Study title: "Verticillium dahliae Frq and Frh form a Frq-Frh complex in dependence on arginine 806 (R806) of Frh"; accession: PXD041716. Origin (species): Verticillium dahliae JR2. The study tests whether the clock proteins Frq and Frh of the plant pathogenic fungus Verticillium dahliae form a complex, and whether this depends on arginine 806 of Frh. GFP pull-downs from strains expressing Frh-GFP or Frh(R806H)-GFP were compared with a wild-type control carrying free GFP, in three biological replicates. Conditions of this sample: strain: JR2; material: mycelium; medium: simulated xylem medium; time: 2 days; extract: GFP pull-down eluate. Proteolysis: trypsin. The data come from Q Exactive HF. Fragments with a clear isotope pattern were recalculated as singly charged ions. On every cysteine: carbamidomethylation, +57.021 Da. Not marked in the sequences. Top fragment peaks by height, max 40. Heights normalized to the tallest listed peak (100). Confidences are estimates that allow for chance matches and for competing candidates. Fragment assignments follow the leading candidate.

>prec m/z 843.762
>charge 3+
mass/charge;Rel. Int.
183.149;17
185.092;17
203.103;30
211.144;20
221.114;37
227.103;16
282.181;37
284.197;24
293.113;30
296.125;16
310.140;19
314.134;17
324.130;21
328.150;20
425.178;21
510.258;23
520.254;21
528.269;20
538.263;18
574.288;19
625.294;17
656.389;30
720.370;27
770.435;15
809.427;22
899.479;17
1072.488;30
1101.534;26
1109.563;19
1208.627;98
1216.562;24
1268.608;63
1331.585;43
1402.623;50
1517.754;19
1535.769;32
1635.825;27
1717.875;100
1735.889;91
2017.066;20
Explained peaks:
ion	m/z
PL-28 internal	183.149
y2-18	203.103
PL internal	211.144
y2	221.114
PE internal	227.103
PLA internal	282.181
YE internal	293.113
PET-18 internal	310.140
b3	324.130
PET internal	328.150
b4	425.178
b5-18	520.254
PETVT internal	528.269
b5	538.263
PLAYE internal	574.288
b6	625.294
b7-18	720.370
b10	1109.563
b11	1208.627
b14-18	1517.754
b14	1535.769
b16-18	1717.875
b16	1735.889
b19	2017.066
Top candidate: DAHTISLKENVPETVTPLAYETT
Chance of being right: 90%
Calculated monoisotopic mass: 2528.2646 Da
Intensity explained: 63%
Bond coverage: 10 of 22
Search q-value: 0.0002
Taxon: Verticillium dahliae
Specificity: one end was not made by the enzyme
Order not shown by the fragments: D1-H3, L7-N10, P12-T14, V15-T16, P17-A19, Y20-E21